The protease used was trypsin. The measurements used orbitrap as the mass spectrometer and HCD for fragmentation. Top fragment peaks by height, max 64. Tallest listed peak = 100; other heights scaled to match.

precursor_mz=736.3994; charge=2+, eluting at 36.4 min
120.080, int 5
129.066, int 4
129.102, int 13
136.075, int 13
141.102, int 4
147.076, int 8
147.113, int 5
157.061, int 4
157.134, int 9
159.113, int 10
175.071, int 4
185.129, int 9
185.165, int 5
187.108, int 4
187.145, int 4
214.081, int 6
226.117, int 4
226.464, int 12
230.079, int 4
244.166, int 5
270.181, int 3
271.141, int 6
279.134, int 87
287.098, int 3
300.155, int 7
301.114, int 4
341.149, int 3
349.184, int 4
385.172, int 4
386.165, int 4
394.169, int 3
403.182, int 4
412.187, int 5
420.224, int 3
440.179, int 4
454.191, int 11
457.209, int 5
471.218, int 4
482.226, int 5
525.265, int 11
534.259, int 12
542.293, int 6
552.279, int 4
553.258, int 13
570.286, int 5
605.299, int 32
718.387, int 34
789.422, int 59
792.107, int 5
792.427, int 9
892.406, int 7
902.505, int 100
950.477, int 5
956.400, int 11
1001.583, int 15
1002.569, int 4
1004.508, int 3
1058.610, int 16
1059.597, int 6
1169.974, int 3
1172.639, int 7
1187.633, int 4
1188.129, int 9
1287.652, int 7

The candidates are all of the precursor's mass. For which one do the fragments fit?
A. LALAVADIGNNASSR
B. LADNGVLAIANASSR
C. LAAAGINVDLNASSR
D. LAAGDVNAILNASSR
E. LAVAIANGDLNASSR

B

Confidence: very strong
Peaks accounted for: y(9) (902.505), y(8) (789.422), y(7) (718.387), y(6) (605.299), y(11) (1058.610), y(10) (1001.583), b(6)-NH3 (553.258), y(5) (534.259), b(5)-NH3 (454.191), a(2) (157.134), b(2) (185.129), internal SS-CO (147.076), y(12) (1172.639), b(3) (300.155), y(13) (1287.652), internal NGV (271.141), a(6) (542.293), b(6) (570.286), b(5) (471.218), internal DNGV (386.165), internal ADN (301.114), b(6)-H2O (552.279), y(3) (349.184), internal DN (230.079), internal SS (175.071), internal SS-H2O (157.061), internal DNG (287.098), y(4) (420.224), internal GVL (270.181)